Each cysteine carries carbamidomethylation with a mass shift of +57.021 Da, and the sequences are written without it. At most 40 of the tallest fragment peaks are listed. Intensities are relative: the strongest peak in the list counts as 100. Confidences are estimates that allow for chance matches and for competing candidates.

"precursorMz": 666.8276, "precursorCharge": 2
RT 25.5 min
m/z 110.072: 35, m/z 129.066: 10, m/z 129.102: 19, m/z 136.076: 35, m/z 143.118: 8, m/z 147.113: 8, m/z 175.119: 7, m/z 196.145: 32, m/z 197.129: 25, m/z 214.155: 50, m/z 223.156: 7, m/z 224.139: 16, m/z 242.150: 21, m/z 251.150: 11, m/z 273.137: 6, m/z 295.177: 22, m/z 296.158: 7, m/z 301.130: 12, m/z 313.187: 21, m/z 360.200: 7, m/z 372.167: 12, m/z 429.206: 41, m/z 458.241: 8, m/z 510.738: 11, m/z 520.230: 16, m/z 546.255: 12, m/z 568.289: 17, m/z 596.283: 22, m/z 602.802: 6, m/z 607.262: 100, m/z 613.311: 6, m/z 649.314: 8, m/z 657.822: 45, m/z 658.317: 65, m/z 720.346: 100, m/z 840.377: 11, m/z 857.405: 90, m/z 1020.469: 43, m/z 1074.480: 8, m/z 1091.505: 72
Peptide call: unidentified

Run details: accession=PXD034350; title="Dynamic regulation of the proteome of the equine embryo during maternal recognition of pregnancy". Taxonomy: Equus caballus. Experimental condition: material: embryo (conceptus). The peptides result from digestion with trypsin. Fragmentation: HCD; instrument: Q Exactive HF.